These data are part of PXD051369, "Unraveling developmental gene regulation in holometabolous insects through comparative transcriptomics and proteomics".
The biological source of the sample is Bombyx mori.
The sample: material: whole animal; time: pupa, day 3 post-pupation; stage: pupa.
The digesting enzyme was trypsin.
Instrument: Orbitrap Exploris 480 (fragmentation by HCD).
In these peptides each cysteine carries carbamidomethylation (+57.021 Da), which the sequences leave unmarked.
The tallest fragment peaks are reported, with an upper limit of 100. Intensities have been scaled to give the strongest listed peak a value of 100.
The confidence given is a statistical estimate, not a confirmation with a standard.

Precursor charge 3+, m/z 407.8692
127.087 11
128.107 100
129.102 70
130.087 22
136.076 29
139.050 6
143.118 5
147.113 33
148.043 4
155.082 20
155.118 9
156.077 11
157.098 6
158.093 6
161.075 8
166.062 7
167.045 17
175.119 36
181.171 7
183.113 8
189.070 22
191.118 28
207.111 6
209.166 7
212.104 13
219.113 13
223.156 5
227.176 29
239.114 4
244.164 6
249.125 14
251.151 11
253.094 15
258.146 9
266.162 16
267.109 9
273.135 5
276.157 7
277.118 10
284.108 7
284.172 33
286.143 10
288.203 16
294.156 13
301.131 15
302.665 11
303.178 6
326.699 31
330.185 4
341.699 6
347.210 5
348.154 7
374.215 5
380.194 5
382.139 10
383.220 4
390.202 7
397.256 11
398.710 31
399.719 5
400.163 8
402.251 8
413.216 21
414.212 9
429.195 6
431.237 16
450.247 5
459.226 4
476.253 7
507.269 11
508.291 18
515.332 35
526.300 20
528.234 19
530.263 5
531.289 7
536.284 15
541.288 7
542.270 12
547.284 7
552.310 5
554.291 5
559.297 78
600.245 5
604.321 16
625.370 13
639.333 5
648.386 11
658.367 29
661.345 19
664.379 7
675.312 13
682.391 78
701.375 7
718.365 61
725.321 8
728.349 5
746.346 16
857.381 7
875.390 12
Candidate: KAFEAFDHEK (90%)
Theoretical neutral mass: 1220.5826 Da; Error: +2.6 ppm; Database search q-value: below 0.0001; Protein: Troponin C type IIIa-like protein (778498, Q09IV5); Species: Bombyx mori; Precursor neutral mass: 1220.586 Da
Explained peaks: 129.10 -> y1-H2O, 130.09 -> y1-NH3, 147.11 -> y1, 183.11 -> b2-NH3, 207.11 -> y3^2, 258.15 -> y2-H2O, 276.16 -> y2, 330.19 -> b3-NH3, 347.21 -> b3, 413.22 -> y3, 429.20 -> y7-H2O^2, 459.23 -> b4-NH3, 476.25 -> b4, 528.23 -> y4, 530.26 -> b5-NH3, 547.28 -> b5, 675.31 -> y5, 728.35 -> y6-H2O, 746.35 -> y6, 857.38 -> y7-H2O, 875.39 -> y7